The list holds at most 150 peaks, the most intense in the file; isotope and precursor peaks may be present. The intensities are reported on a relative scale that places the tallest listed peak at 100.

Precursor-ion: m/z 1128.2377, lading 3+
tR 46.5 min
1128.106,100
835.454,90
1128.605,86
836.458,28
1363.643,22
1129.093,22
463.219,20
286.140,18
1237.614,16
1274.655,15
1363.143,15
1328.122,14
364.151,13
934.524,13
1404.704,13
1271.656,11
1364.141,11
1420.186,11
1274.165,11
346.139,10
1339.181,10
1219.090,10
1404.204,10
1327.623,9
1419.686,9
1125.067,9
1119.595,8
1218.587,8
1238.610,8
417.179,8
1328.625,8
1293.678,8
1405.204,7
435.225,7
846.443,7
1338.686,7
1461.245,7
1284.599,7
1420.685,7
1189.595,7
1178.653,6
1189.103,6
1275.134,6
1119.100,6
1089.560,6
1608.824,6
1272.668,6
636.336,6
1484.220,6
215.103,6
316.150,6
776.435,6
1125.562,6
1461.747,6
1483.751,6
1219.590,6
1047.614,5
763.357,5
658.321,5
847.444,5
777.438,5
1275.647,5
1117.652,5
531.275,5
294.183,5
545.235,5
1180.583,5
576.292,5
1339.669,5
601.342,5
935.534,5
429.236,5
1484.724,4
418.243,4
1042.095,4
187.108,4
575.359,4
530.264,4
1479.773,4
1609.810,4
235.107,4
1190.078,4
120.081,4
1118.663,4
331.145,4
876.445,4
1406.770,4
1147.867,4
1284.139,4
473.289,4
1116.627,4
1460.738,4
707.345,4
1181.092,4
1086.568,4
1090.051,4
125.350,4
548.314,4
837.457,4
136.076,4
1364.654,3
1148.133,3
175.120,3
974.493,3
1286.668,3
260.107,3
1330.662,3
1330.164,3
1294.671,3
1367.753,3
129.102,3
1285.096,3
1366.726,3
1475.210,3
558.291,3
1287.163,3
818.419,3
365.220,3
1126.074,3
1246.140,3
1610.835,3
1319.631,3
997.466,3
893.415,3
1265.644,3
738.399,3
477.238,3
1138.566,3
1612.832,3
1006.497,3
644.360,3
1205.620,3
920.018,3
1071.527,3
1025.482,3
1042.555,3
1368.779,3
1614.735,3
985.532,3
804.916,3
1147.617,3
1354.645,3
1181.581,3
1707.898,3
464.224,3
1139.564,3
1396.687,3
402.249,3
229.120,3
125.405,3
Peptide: FSEVIMEGLQANNLEVSDIDMLVPHQANLR (very strong, 99%)
Matched intensity: 38% | Bond coverage: 24 of 29 | Protein match: Beta-ketoacyl-[acyl-carrier-protein] synthase III (fabH, F0R9Z7) | Protein's organism: Cellulophaga lytica | Observed mass: 3381.691 Da
What each peak is: Imm-F = 120.081, y1 = 175.120, internal VS = 187.108, internal EV = 229.120, b2 = 235.107, internal SEV = 316.150, b3-H2O = 346.139, b3 = 364.151, y3 = 402.249, internal SEVI = 429.236, a4 = 435.225, b4 = 463.219, b4 13C = 464.224, y4 = 473.289, b5-H2O = 558.291, y5 = 601.342, b6 = 707.345, y6 = 738.399, y14++ = 804.916, y7-NH3 = 818.419, y7 = 835.454, y7 13C = 836.458, y7 13C2 = 837.457, b8 = 893.415, y8 = 934.524, y8 13C = 935.534, b9 = 1006.497, y9 = 1047.614, y19++ = 1089.560, y20++ = 1125.067, y20++ 13C = 1125.562, y10 = 1178.653, y21-NH3++ = 1180.583, y21-NH3++ 13C = 1181.092, y21++ = 1189.103, y21++ 13C = 1189.595, y23-NH3++ = 1265.644, y23++ = 1274.165, y23++ 13C = 1274.655, y11 = 1293.678, y11 13C = 1294.671, b12 = 1319.631, y24-NH3++ = 1330.164, y24-NH3++ 13C = 1330.662, y24++ = 1338.686, y24++ 13C = 1339.181, y25++ = 1404.204, y25++ 13C = 1404.704, y25++ 13C2 = 1405.204, y12 = 1406.770, y26++ = 1460.738, y26++ 13C = 1461.245, y26++ 13C2 = 1461.747, y14 = 1608.824, y15 = 1707.898
Another precursor seems to contribute: GDIMLLEDHINLLGGSPLAFK (2+, m/z 1127.11): b3 = 286.140, y2 = 294.183, y3 = 365.220, b4 = 417.179, b5 = 530.264, y5 = 575.359, y8 = 776.435

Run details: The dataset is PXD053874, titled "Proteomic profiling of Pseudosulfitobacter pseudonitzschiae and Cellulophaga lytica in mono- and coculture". The study covers Cellulophaga lytica and Pseudosulfitobacter pseudonitzschiae. Proteolysis: trypsin. Setup: Orbitrap Exploris 480, HCD.